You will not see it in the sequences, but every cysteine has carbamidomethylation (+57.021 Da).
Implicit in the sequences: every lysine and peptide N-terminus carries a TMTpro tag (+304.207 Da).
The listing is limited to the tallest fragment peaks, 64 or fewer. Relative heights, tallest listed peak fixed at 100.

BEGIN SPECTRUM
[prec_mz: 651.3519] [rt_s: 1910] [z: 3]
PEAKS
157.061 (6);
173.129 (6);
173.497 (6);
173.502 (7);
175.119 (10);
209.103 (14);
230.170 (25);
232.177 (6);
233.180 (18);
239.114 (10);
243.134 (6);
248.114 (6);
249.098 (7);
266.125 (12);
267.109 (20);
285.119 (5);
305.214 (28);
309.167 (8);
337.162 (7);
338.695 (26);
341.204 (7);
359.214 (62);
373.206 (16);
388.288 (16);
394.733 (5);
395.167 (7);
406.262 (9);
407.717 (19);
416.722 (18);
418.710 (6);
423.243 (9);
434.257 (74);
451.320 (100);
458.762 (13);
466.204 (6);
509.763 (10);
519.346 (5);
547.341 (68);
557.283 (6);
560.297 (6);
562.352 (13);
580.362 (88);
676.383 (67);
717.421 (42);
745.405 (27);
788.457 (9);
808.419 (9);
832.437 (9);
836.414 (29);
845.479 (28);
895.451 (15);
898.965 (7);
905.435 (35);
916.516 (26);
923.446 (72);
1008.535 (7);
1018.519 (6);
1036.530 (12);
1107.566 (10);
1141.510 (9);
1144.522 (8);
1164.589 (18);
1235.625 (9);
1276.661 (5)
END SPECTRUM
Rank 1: EIECSIAGAHEK - confident, 99%
Calculated mass: 1951.0330 Da
Share of listed intensity explained: 76%
Bond coverage: 11 of 11
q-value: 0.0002
Protein match: THO complex subunit 7 (Thoc7, A0A8I6ABD9)
Taxon: Rattus norvegicus
Measured neutral mass: 1951.034 Da
Stretches of unproven order: none
Interpreted peaks: y1 (451.320), y2 (580.362), y3 (717.421), y3^2 (359.214), y4 (788.457), y4^2 (394.733), y5 (845.479), y5^2 (423.243), y6 (916.516), y6^2 (458.762), y9 (1276.661), b1 (434.257), b2 (547.341), b3 (676.383), b4 (836.414), b5 (923.446), b6 (1036.530), b7 (1107.566), b8 (1164.589), b9 (1235.625), y2-18 (562.352), b5-18 (905.435), b6-18 (1018.519), a1 (406.262), a2 (519.346), a4 (808.419), a5 (895.451), a6 (1008.535), AH internal (209.103), HE-28 internal (239.114), IE internal (243.134), HE-18 internal (249.098), GAH internal (266.125), HE internal (267.109), AGAH internal (337.162), GAHE internal (395.167), intact tag (305.214)

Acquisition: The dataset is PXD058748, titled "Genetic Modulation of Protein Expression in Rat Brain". Species of origin: Rattus norvegicus. The sample: material: whole brain. The peptides result from digestion with trypsin. Tandem mass spectra were obtained on Orbitrap Fusion by means of HCD fragmentation.